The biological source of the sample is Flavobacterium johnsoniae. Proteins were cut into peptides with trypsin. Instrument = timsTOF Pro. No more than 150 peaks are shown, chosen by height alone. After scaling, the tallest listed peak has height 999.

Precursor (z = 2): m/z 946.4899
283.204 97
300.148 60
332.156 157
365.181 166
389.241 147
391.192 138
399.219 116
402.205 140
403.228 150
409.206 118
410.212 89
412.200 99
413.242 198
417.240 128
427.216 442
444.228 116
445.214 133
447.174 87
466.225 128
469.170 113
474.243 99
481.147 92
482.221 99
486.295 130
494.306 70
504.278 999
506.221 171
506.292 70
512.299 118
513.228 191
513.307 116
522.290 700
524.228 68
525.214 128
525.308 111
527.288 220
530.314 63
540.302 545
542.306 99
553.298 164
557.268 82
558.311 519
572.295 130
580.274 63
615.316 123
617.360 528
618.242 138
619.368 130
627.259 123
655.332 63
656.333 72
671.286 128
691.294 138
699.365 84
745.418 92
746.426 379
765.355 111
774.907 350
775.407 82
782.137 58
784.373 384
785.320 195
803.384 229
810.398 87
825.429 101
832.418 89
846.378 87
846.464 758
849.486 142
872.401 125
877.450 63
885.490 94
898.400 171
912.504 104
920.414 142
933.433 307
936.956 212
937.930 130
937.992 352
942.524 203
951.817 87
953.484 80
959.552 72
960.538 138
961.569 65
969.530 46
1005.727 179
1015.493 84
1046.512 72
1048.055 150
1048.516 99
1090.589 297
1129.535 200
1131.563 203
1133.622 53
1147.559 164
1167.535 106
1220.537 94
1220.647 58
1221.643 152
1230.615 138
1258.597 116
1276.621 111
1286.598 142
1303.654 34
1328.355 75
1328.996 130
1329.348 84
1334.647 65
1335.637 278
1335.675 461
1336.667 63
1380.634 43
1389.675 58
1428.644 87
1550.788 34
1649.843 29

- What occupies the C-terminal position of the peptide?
  Residue: arginine (R).

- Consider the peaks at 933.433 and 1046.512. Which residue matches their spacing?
  Subtraction gives 113.079, which matches the residue mass of leucine or isoleucine (L/I) (113.084).

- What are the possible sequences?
  ELTTIDEMLTQIDTIR (99%)

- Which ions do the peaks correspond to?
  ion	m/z
b(4)-H2O	427.216
y(4)	504.278
a(5)	530.314
b(5)-H2O	540.302
b(5)	558.311
y(5)	617.360
b(6)-H2O	655.332
y(6)	745.418
y(13)^2+	774.907
y(13)^2+ M+1	775.407
b(7)-H2O	784.373
y(14)^2+	825.429
y(7)	846.464
b(8)	933.433
prec-NH3^2+	937.992
y(8)-NH3	942.524
y(8)	959.552
b(9)	1046.512
y(9)	1090.589
b(10)-H2O	1129.535
b(10)	1147.559
b(11)-NH3	1258.597
y(11)	1334.647
y(14)	1649.843